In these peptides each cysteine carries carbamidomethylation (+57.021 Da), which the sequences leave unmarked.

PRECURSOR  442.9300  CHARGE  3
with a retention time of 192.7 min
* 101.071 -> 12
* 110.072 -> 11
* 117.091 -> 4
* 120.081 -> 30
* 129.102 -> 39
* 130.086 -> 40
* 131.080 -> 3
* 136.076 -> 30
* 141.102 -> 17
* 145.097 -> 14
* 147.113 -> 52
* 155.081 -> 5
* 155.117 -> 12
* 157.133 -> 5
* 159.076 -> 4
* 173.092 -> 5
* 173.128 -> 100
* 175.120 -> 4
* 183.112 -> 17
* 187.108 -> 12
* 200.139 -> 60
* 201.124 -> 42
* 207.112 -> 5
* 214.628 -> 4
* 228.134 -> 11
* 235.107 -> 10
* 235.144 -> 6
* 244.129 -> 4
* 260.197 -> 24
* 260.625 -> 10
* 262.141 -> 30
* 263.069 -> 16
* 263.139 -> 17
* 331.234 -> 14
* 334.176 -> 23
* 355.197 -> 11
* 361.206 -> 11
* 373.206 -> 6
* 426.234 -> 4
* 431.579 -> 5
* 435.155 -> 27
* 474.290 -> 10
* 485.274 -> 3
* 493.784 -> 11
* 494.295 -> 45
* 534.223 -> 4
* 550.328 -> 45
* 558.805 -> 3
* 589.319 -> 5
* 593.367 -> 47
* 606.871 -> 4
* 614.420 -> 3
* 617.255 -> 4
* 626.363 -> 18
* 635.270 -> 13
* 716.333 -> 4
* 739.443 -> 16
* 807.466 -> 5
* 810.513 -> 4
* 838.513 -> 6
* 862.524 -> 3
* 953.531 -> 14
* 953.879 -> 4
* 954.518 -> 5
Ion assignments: 147.113 [y1], 262.141 [y2], 361.206 [y3], 474.290 [y4], 589.319 [y5], 493.784 [y8(2+)], 550.328 [y9(2+)], 606.871 [y10(2+)], 228.134 [b2], 129.102 [y1-H2O], 130.086 [y1-NH3], 244.129 [y2-H2O], 485.274 [y8-NH3(2+)], 593.367 [b5-NH3], 200.139 [a2], 101.071 [immonium Q]
Best candidate: NLLRLQDLVDK 50%; else NILRLQDLVDK 50%
These differ only by I and L, which have the same mass.
Observed mass: 1325.768 Da

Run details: In terms of species, the sample is from Homo sapiens. Recorded for this sample: material: formalin-fixed paraffin-embedded tumor tissue; clinical group: diffuse large B-cell lymphoma; mixed: patient tumor and super-SILAC cell line standard; extract: tryptic peptides, strong anion exchange fractionation. The proteins underwent trypsin digestion. Fragmentation was carried out by HCD.